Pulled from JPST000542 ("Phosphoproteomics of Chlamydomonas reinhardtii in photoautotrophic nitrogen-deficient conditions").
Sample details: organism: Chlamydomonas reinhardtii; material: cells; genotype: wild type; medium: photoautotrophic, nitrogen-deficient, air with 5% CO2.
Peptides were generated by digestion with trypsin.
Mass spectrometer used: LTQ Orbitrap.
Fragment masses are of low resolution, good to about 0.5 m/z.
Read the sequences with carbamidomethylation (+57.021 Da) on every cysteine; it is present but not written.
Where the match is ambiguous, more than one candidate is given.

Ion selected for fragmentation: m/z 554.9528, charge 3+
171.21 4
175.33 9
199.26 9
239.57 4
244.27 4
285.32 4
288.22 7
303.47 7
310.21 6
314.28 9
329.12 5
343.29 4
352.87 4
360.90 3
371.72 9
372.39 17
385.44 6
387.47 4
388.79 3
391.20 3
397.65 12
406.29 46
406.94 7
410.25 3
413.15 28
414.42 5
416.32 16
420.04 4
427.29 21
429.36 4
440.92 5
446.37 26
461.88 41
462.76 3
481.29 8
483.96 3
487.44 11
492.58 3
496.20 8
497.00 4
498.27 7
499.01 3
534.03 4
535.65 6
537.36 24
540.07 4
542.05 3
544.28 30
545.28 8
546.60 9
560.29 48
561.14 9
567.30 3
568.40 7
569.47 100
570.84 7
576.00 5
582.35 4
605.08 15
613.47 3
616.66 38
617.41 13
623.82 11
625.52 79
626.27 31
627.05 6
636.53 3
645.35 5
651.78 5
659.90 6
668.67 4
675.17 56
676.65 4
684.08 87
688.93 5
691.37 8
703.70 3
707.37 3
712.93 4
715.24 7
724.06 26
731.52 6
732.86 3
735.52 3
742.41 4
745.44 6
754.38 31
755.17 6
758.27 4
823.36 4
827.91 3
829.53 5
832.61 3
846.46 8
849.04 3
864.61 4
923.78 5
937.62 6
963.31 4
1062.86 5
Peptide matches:
1) VVDVLVES[+79.9663]PTGAQLR [99%]
Mods: phosphorylation on S8; Mass error: -1.4 ppm; Explained intensity: 54%; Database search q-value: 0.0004; Measured neutral mass: 1661.837 Da
Peaks accounted for: 175.33 [y1] | 199.26 [b2] | 288.22 [y2] | 314.28 [b3] | 371.72 [y7++] | 406.29 [y8-H3PO4++] | 413.15 [b4] | 416.32 [y3] | 446.37 [y8-H2O++] | 487.44 [y4] | 544.28 [y5] | 545.28 [y5 iso1] | 560.29 [b10++] | 569.47 [y10++] | 625.52 [b6] | 645.35 [y6] | 675.17 [y12++] | 684.08 [y13-H3PO4++] | 724.06 [y13-H2O++] | 742.41 [y7] | 754.38 [b7]